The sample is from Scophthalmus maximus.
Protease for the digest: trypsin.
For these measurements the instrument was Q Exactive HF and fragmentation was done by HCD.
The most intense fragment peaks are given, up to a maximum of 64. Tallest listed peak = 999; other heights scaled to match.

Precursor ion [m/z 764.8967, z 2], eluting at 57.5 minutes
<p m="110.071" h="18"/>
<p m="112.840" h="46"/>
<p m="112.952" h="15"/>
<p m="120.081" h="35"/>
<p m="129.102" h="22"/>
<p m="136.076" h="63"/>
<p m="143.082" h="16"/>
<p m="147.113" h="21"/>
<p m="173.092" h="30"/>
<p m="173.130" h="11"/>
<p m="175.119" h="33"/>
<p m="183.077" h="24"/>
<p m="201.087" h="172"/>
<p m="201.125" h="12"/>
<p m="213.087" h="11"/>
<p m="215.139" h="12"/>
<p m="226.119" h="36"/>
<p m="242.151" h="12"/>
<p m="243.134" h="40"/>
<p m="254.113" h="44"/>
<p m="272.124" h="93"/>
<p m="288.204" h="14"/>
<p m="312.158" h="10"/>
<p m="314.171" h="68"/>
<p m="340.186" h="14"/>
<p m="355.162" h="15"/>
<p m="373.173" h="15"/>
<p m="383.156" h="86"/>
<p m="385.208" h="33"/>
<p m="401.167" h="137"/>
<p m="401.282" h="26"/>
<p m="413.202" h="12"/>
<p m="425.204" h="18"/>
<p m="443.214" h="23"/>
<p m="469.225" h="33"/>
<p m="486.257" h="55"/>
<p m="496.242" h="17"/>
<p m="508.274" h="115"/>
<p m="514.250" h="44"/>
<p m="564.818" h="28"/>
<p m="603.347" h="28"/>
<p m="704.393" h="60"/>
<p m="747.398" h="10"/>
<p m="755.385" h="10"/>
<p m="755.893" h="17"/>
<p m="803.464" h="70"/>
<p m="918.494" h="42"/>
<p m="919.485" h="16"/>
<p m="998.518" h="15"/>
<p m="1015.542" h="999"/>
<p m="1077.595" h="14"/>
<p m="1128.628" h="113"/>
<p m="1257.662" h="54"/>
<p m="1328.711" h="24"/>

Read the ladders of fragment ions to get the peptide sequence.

Since the precursor at m/z 764.8967 has charge 2+, its neutral mass is 1527.779 Da.

y ladder (C-terminus first), start = water + proton (19.018):
y1 175.119: +156.101 = R
y2 288.204: +113.085 = L/I
y 603.347: +315.143 = unidentified residues
y 704.393: +101.046 = T
y 803.464: +99.071 = V
y 918.494: +115.030 = D
y 1015.542: +97.048 = P
y 1128.628: +113.086 = L/I
y 1257.662: +129.034 = E
y 1328.711: +71.049 = A
From the end of the y ladder to the whole peptide (MH+): 200.08 = a gap, perhaps A + E

b fragments, read from the N-terminus, starting with one proton (1.007):
b2 201.087: +200.080 = a gap, perhaps A + E
b3 272.124: +71.037 = A
b4 401.167: +129.043 = E
b5 514.250: +113.083 = L/I

The steps fix (200.080 Da)AELPDVT(315.143 Da)LR, where a mass stands for residues that they leave open. Read L as L or I.

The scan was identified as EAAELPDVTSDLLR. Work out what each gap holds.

200.080 Da is EA, whose residues add up to 200.080.
315.143 Da is SDL, whose residues add up to 315.143.
The whole peptide comes to 1527.778 Da, against 1527.779 measured.

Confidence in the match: confident
Annotation: y1 175.119; y2 288.204; y5 603.347; y6 704.393; y7 803.464; y8 918.494; y9 1015.542; y9++ 508.274; y10 1128.628; y10++ 564.818; y11 1257.662; y12 1328.711; b2 201.087; b3 272.124; b4 401.167; b5 514.250; y9-NH3 998.518; b2-H2O 183.077; b3-H2O 254.113; b4-H2O 383.156; b5-H2O 496.242; a2 173.092; a4 373.173; a5 486.257; parent-H2O++ 755.893; internal AA 143.082; internal VT-CO 173.130; internal VT 201.125; internal PD 213.087; internal EL-CO 215.139; internal EL 243.134; internal PDV 312.158; internal AEL 314.171; internal ELP 340.186; internal AAEL 385.208; internal PDVT 413.202